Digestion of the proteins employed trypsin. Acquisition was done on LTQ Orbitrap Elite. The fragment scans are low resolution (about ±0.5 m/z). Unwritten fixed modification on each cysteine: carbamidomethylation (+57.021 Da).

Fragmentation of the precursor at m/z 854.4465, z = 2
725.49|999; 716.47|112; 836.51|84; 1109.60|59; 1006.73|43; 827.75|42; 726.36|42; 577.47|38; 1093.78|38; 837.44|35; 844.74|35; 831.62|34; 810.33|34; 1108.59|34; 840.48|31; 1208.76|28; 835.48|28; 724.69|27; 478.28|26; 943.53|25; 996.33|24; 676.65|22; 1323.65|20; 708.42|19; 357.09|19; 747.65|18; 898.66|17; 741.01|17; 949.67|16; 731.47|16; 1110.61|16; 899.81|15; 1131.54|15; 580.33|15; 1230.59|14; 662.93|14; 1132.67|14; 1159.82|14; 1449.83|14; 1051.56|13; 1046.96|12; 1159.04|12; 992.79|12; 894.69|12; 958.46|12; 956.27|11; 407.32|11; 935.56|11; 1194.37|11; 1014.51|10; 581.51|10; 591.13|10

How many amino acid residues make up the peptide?
It contains 17 residues.

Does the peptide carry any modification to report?
Yes, report a heavy SILAC label on R17.

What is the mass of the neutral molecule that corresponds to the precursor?
Evaluating 2 × (m/z − 1.00728) gives 1706.878 Da.

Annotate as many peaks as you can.
y4 478.28, y5 +V 577.47, y6 +V 676.65, y10 1006.73, y11 +S 1093.78, y12 +D 1208.76, y15++ +PGS 725.49, b12 1131.54, b13 +V 1230.59, y8-NH3 831.62, y15-H2O++ 716.47, b10-H2O 943.53

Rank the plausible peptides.
EEPGSDSGTTAVVALIR[+6.0201] - 0.99